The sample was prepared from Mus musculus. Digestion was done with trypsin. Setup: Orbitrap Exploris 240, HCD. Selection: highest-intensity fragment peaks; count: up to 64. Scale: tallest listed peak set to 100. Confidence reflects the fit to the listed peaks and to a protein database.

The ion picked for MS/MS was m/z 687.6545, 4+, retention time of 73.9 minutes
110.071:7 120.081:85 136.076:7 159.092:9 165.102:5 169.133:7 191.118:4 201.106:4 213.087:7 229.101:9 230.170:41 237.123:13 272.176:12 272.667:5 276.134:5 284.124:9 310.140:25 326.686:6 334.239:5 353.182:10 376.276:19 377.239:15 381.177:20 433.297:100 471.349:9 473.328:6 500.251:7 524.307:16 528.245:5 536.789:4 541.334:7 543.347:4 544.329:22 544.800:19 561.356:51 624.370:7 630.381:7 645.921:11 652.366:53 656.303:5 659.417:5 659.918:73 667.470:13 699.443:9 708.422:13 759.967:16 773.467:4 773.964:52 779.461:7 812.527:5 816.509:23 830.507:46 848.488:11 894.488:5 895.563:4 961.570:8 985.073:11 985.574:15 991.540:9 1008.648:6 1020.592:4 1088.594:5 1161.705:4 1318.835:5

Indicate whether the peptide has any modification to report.
Yes. To be listed: a TMT 6/10/11-plex tag on the N-terminus, a TMT 6/10/11-plex tag on K7 and a TMT 6/10/11-plex tag on K18.

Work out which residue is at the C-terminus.
K (lysine).

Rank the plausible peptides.
[TMT6plex]-FFQPVLK[TMT6plex]PMLPPDAFQGK[TMT6plex]
P(correct): 99%

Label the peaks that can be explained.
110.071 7 none
120.081 85 Imm-F
136.076 7 none
159.092 9 none
165.102 5 none
169.133 7 none
191.118 4 none
201.106 4 int. PM-CO
213.087 7 int. PD
229.101 9 int. PM
230.170 41 cleaved tag
237.123 13 none
272.176 12 none
272.667 5 y(3)-NH3++
276.134 5 int. FQ
284.124 9 int. PDA
310.140 25 int. PPD
326.686 6 none
334.239 5 none
353.182 10 none
376.276 19 y(1)
377.239 15 b(1)
381.177 20 int. PPDA
433.297 100 y(2)
471.349 9 int. LK[TMT6plex]
473.328 6 none
500.251 7 none
524.307 16 b(2)
528.245 5 int. PPDAF
536.789 4 none
541.334 7 none
543.347 4 y(3)-H2O
544.329 22 y(3)-NH3
544.800 19 y(8)++
561.356 51 y(3)
624.370 7 a(3)
630.381 7 none
645.921 11 none
652.366 53 b(3)
656.303 5 int. PPDAFQ
659.417 5 none
659.918 73 b(7)++
667.470 13 int. PVLK[TMT6plex]
699.443 9 b(8)-H2O++
708.422 13 y(4)
759.967 16 none
773.467 4 none
773.964 52 b(9)++
779.461 7 y(5)
812.527 5 none
816.509 23 none
830.507 46 b(10)++
848.488 11 b(5)
894.488 5 y(6)
895.563 4 int. PVLK[TMT6plex]PM
961.570 8 b(6)
985.073 11 b(13)++
985.574 15 b(13)++ iso1
991.540 9 y(7)
1008.648 6 none
1020.592 4 b(14)++
1088.594 5 y(8)
1161.705 4 none
1318.835 5 b(7)

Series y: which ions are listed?
y1, y2, y3, y4, y5, y6, y7 and y8.